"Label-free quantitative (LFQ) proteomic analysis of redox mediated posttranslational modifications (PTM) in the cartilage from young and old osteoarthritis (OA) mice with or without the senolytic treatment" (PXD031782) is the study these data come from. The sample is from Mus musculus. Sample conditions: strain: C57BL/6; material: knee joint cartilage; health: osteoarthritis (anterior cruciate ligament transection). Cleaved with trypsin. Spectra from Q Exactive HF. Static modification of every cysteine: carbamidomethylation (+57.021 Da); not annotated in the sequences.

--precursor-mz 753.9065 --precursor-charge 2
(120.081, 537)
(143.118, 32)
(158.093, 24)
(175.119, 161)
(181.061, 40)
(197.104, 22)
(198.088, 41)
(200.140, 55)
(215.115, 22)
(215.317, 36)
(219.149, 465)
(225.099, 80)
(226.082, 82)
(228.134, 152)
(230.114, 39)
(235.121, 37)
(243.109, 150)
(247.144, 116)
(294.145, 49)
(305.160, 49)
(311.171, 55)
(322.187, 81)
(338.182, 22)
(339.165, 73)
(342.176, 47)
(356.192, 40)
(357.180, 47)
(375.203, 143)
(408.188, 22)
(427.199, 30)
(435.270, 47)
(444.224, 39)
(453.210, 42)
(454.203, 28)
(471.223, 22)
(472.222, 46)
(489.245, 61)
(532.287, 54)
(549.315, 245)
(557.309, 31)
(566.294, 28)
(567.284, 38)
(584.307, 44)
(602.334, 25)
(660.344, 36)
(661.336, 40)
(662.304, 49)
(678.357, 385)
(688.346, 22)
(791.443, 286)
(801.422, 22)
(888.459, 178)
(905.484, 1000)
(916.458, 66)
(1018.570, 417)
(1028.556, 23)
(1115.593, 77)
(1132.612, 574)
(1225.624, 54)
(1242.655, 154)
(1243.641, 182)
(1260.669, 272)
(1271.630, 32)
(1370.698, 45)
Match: FVQNINIENLFR
P(correct): 0.99
Runners-up: -
Elemental formula: C69H107N19O19
Precursor error: -0.4 ppm
Matched intensity: 84%
Cleavages seen: 10 of 11
Termini: one end was not made by the enzyme
Labelled peaks: 120.08 is F immonium | 158.09 is y1-NH3 | 175.12 is y1 | 200.14 is internal VQ-CO | 215.12 is internal QN-CO | 219.15 is a2 | 228.13 is internal VQ | 243.11 is internal QN | 247.14 is b2 | 305.16 is y2-NH3 | 322.19 is y2 | 339.17 is internal NIE-H2O | 342.18 is internal VQN | 356.19 is internal QNI | 357.18 is internal NIE | 375.20 is b3 | 435.27 is y3 | 471.22 is internal NIEN | 472.22 is b4-NH3 | 489.25 is b4 | 532.29 is y4-NH3 | 549.32 is y4 | 602.33 is b5 | 660.34 is y5-H2O | 661.34 is y5-NH3 | 678.36 is y5 | 791.44 is y6 | 888.46 is y7-NH3 | 905.48 is y7 | 1018.57 is y8 | 1115.59 is y9-NH3 | 1132.61 is y9 | 1242.66 is y10-H2O | 1243.64 is y10-NH3 | 1260.67 is y10